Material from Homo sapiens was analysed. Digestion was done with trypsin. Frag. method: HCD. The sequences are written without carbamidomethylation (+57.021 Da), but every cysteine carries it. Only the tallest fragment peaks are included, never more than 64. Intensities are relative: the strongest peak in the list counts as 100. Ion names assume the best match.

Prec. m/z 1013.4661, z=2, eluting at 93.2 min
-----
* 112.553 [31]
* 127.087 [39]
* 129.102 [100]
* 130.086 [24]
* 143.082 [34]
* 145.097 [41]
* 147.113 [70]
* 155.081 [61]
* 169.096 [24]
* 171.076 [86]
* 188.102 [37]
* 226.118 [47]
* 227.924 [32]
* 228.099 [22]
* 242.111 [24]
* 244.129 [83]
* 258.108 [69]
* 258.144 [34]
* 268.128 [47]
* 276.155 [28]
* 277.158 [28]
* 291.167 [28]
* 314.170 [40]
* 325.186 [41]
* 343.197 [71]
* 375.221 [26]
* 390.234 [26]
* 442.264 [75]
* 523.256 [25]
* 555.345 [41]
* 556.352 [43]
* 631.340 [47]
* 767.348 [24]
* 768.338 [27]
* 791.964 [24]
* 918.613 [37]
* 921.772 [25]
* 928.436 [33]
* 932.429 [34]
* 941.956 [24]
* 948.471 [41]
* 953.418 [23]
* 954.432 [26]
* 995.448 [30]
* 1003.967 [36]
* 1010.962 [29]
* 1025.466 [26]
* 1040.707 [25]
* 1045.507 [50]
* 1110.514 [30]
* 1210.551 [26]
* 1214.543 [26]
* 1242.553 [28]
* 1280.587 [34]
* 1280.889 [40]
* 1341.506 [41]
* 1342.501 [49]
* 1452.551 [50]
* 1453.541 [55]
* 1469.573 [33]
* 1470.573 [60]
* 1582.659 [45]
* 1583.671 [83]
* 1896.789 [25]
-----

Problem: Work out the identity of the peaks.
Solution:
ion	m/z
y1-H2O	129.102
y1-NH3	130.086
y1	147.113
b2-H2O	226.118
b2	244.129
y2-H2O	258.144
y2	276.155
internal-DVV	314.170
b3-H2O	325.186
b3	343.197
y3	375.221
b4	442.264
b5	555.345
y6	767.348
y8	995.448
b11-NH3	1242.553
y12-H2O	1453.541

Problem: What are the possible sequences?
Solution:
1. KDVVLMDDDVECTMVEK - 99%

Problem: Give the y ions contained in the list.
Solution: y1, y2, y3, y6 and y8.